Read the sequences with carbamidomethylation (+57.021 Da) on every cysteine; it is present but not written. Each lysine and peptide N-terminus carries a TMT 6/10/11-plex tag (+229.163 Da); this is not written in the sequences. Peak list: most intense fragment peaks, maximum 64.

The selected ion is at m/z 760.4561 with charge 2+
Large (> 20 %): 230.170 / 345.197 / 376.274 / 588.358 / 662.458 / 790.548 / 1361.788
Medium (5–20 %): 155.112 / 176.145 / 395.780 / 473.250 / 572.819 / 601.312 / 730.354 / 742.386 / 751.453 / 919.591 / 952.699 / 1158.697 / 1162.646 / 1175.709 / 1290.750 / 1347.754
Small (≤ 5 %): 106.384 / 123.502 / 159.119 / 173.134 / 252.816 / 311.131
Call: DQQEGKK, probability 0.98
Calculated mass: 1518.8974 Da
Precursor error: +0.1 ppm
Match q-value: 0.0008
Source protein: ATP-dependent RNA helicase DDX1 (DDX1, Q92499)
Protein's organism: Homo sapiens
Residues the ladder does not order: G5-K6
Peak assignments:
y1	376.274
y3	790.548
y4	919.591
y6	1175.709
y6(2+)	588.358
b1	345.197
b2	473.250
b3	601.312
b4	730.354
b6(2+)	572.819
parent-18(2+)	751.453
intact tag	230.170

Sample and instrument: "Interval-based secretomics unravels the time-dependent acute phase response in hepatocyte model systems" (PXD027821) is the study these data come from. Origin (species): Homo sapiens. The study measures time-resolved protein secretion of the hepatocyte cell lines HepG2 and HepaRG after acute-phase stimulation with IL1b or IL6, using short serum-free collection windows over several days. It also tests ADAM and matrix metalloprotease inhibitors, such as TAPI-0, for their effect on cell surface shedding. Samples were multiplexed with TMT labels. Secretomes dried, processed by SP3, digested with trypsin/LysC, TMT-labelled, pooled, high-pH reversed-phase fractionated into 8 fractions; nanoLC C18 50 cm, DDA on Q Exactive Plus or Orbitrap Fusion Lumos. Recorded for this sample: material: secretome (cell culture supernatant). Enzyme used for proteolysis: trypsin.